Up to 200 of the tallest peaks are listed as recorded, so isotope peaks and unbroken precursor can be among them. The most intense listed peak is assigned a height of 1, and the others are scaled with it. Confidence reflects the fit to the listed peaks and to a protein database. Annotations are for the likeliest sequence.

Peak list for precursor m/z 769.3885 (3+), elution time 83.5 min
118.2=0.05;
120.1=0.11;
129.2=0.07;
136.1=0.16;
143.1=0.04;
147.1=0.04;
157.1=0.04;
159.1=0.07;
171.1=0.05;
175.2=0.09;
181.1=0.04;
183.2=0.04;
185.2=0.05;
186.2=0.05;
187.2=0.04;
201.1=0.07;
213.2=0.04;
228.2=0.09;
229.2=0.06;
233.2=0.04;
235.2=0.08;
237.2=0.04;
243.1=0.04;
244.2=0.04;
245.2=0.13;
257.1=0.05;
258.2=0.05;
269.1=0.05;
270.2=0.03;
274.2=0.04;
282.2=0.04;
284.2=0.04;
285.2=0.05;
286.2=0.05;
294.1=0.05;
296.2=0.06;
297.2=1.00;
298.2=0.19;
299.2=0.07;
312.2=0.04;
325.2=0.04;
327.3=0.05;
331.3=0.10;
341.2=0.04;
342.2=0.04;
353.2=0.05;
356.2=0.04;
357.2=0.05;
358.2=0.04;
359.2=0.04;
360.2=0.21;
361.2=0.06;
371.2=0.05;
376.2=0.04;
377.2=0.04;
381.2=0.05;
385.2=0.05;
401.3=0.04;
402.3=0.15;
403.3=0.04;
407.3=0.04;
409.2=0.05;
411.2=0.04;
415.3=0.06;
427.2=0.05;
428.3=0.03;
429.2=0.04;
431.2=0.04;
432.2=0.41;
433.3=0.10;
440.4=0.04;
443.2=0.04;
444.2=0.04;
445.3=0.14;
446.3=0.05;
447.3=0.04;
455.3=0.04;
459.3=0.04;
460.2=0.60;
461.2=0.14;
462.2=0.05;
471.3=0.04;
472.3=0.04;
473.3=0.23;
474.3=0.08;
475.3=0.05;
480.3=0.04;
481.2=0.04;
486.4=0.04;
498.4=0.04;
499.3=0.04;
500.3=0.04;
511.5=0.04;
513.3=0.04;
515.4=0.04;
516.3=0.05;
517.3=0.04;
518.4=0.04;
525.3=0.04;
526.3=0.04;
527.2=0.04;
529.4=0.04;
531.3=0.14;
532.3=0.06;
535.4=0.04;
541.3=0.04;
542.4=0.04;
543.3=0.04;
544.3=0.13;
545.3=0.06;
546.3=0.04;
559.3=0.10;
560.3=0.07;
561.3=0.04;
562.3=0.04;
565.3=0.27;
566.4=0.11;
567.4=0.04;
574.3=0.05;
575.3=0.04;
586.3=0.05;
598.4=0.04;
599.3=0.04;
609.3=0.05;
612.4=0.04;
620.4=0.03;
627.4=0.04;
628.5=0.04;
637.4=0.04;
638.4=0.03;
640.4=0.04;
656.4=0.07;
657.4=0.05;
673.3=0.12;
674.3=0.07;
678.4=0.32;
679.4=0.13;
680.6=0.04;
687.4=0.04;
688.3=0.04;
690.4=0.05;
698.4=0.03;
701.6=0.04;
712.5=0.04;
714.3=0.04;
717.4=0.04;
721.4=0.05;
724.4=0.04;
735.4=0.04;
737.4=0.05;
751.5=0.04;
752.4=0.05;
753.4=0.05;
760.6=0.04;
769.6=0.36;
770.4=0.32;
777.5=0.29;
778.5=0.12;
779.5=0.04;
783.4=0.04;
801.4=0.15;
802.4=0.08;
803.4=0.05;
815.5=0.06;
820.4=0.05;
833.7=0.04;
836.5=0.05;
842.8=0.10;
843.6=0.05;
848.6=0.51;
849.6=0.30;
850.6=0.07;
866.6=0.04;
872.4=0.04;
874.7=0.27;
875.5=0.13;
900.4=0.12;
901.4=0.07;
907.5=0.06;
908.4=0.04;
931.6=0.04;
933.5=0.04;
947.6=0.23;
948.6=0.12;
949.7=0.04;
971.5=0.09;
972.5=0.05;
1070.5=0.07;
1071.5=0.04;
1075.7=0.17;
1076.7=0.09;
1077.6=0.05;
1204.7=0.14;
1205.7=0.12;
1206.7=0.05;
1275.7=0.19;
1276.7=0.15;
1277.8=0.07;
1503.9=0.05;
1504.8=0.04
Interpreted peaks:
ion	m/z
imm(Y)	136.1
y_1	175.2
a_3	269.1
b_3	297.2
y_3	331.3
y_4	402.3
y_4 isotope	403.3
a_4	432.2
b_4	460.2
b_4 isotope	461.2
a_5	531.3
b_5-H2O	541.3
b_5	559.3
y_5	565.3
y_5 isotope	566.4
b_6	656.4
y_6	678.4
y_6 isotope	679.4
y_7	777.5
y_7 isotope	778.5
y_8	848.6
y_8 isotope	849.6
y_16++	874.7
b_8-H2O	900.4
y_9	947.6
y_9 isotope	948.6
y_10	1075.7
y_10 isotope	1076.7
y_11	1204.7
y_11 isotope	1205.7
y_12	1275.7
y_12 isotope	1276.7
y_14	1503.9
y_14 isotope	1504.8
Sequence: [Gln->pyro-Glu]-QGQYVPM[Oxidation]DIAEQVAVIYAGVR
Probability correct: 99%
PTMs: cyclisation to pyroglutamate on the N-terminus and oxidation on M7
Formula: C103H160N26O32S
Calculated mass: 2305.1413 Da
Mass error: +1.0 ppm
Matched intensity: 42%
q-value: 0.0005
From protein: ATP synthase subunit alpha (A0A913X1G2)
Location: 475-495
Residues the ladder does not order: Q1-Q3, D8-I9, G19-V20

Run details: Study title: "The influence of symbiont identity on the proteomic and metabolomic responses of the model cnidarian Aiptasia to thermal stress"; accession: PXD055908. Organism of origin: Exaiptasia diaphana. Sample conditions: material: host tissue fraction (symbionts removed). The proteins had been digested by trypsin. These are HCD spectra acquired on Orbitrap Fusion Lumos. Expect fragment mass errors of up to 0.5 m/z.